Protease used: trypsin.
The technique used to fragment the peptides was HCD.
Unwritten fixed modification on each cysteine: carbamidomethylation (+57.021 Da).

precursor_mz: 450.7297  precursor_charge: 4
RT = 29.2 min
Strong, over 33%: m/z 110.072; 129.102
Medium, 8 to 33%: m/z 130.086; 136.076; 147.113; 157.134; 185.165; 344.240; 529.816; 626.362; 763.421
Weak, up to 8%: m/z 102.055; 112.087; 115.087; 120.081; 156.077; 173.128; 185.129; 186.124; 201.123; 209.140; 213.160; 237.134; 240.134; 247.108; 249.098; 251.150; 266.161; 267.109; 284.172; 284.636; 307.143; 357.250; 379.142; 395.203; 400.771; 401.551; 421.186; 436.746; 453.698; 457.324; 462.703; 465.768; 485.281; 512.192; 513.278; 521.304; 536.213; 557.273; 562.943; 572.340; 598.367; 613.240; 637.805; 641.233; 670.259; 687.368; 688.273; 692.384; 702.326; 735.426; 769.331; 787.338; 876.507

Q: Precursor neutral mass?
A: 1798.890 Da, the result of (m/z minus 1.00728) times 4.

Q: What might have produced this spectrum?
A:
* LADRGIIHHVCDEHK | 99%

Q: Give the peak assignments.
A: [(110.072, "immonium H"), (129.102, "y1-H2O"), (130.086, "y1-NH3"), (147.113, "y1"), (626.362, "b6"), (157.134, "a2"), (787.338, "y6"), (598.367, "a6"), (102.055, "immonium E"), (462.703, "y7(2+)"), (266.161, "y2-H2O"), (284.172, "y2"), (688.273, "y5"), (513.278, "b5"), (112.087, "immonium R-NH3"), (395.203, "y3-H2O"), (512.192, "internal-HVCD"), (485.281, "a5"), (562.943, "y14(3+)"), (185.129, "b2"), (876.507, "b8"), (769.331, "y6-H2O"), (670.259, "y5-H2O"), (453.698, "y7-H2O(2+)")]

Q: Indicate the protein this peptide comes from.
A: DEP domain-containing mTOR-interacting protein (Deptor, Q570Y9), residues 92 to 106 (other genes whose proteins hold it: 1).

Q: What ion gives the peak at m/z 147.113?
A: The signal at m/z 147.113 is annotated y1: the last residue (K), charge 1+.

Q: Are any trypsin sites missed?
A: 1 in total, after R4.